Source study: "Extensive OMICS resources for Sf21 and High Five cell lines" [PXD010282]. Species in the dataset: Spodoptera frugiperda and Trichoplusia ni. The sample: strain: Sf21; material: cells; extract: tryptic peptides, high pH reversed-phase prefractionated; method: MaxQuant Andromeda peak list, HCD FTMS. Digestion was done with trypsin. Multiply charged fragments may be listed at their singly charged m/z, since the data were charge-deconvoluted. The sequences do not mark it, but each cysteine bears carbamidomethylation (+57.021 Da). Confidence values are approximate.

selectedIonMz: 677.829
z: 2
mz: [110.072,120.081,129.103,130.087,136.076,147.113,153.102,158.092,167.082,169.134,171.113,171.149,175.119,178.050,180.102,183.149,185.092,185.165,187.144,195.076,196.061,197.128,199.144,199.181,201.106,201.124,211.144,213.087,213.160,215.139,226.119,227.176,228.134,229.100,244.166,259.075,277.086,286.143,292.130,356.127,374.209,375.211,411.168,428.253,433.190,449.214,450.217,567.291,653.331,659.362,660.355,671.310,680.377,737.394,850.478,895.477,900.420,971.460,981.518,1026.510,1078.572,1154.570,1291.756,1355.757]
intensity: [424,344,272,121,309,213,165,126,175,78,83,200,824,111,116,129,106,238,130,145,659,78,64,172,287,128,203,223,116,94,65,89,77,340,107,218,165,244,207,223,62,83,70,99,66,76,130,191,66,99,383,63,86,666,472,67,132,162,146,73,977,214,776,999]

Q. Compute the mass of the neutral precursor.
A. 1353.643 Da, from (m/z − 1.00728) × 2.

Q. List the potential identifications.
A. EM[Oxidation]PMIGLGTYAR (secure)

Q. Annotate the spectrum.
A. {"175.119": "y1", "567.291": "y5", "680.377": "y6", "737.394": "y7", "850.478": "y8", "981.518": "y9", "1078.572": "y10", "277.086": "b2", "158.092": "y1-NH3", "213.087": "b2-CH4SO", "259.075": "b2-H2O", "356.127": "b3-H2O", "228.134": "internal GLG", "136.076": "imm(Y)"}

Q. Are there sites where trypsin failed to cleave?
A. No site was missed.

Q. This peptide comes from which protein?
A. Aldo-keto reductase AKR2E4-like (LOC118274800, A0A2H1V815, Spodoptera frugiperda), residues 18 to 29.